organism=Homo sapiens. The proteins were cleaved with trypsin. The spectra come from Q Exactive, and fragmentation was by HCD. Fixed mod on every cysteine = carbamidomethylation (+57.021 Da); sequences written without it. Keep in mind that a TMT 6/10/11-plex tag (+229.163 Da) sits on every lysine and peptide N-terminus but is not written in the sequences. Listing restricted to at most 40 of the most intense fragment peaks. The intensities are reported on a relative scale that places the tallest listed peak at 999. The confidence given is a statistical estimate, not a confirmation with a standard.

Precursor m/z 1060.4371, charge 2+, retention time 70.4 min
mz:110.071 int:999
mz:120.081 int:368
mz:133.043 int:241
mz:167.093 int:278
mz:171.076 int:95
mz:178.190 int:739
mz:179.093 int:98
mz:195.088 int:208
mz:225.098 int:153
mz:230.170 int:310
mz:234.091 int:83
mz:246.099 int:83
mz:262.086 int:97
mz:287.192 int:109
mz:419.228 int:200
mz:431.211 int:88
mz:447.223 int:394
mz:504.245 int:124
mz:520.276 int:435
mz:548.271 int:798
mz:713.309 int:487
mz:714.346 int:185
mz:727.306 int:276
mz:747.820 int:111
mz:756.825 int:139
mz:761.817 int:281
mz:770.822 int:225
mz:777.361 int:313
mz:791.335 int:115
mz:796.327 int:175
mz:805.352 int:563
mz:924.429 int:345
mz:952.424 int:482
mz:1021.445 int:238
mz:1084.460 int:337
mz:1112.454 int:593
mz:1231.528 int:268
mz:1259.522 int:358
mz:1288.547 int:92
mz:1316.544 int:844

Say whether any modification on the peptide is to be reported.
Negative.

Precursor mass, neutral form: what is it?
2118.860 Da, which is the difference m/z − 1.00728 multiplied by 2.

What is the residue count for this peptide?
Length: 16 residues.

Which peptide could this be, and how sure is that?
1. GCTPCFCFGHSSVCTN, 99%

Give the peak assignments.
110.071: immonium H, 120.081: immonium F, 133.043: immonium C(cam), 167.093: internal GH-CO, 195.088: internal GH, 225.098: internal HS, 230.170: tag ion, 234.091: internal CT-CO, 262.086: internal CT, 287.192: b(1), 419.228: a(2), 447.223: b(2), 520.276: a(3), 548.271: b(3), 727.306: b(10)++, 761.817: b(11)-H2O++, 770.822: b(11)++, 777.361: a(5), 805.352: b(5), 924.429: a(6), 952.424: b(6), 1084.460: a(7), 1112.454: b(7), 1231.528: a(8), 1259.522: b(8), 1288.547: a(9), 1316.544: b(9)

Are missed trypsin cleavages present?
Zero missed sites.

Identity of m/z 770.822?
Assignment for m/z 770.822: b(11)++, i.e. the first 11 residues (GCTPCFCFGHS), charge 2+.

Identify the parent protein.
Laminin subunit gamma-1 (LAMC1, P11047), residues 491 to 506.

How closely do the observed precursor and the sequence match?
Compared with the calculated m/z (1060.4364), the error amounts to +0.6 ppm.